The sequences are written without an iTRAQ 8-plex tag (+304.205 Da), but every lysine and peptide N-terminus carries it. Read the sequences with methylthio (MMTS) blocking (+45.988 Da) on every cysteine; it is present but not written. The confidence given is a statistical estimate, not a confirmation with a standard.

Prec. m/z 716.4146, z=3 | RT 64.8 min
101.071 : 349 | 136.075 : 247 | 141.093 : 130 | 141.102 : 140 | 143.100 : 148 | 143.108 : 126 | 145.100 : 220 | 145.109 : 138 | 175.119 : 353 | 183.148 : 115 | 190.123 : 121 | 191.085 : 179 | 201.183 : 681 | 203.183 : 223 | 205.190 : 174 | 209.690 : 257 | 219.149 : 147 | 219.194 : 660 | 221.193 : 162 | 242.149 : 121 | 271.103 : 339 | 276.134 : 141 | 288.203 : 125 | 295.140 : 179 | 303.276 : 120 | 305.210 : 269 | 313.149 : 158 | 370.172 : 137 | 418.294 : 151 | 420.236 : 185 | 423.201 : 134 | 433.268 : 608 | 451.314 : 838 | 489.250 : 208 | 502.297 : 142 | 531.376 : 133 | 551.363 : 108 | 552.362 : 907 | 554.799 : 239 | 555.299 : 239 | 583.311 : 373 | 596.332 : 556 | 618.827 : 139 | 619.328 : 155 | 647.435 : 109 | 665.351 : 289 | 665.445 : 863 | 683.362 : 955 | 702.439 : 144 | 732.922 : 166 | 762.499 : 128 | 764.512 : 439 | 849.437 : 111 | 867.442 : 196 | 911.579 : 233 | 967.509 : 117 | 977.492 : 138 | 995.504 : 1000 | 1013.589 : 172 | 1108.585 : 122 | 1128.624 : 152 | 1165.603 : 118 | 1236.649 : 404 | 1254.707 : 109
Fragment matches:
ion	m/z
y1 +K	451.314
y2 +T	552.362
y3 +L	665.445
y4 +V	764.512
y5 +F	911.579
b1 +Q	433.268
b2 +Y	596.332
b3 +S	683.362
b5 +PS	867.442
b6 +Q	995.504
b7 +I	1108.585
b8 +G	1165.603
b9 +A	1236.649
y3-H2O	647.435
b3-H2O	665.351
b5-H2O	849.437
b6-H2O	977.492
a6	967.509
internal-QI	242.149
internal-GAF	276.134
internal-PSQ-H2O	295.140
internal-PSQ	313.149
immonium Q	101.071
immonium Y	136.075
whole tag	305.210
Peptide call: QYSPSQIGAFVLTK (confidence 99%)
Mass error: -1.3 ppm | Cleavages seen: 12 of 13

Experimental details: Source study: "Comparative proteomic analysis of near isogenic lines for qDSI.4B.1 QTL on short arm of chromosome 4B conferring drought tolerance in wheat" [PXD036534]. Sample from Triticum aestivum. Experimental condition: strain: near-isogenic line pair qDSI.4B.1-8; material: flag leaf; time: 7 days after anthesis; fraction: 8. The sample was digested using trypsin. The mass spectrometer used for acquisition was Q Exactive HF.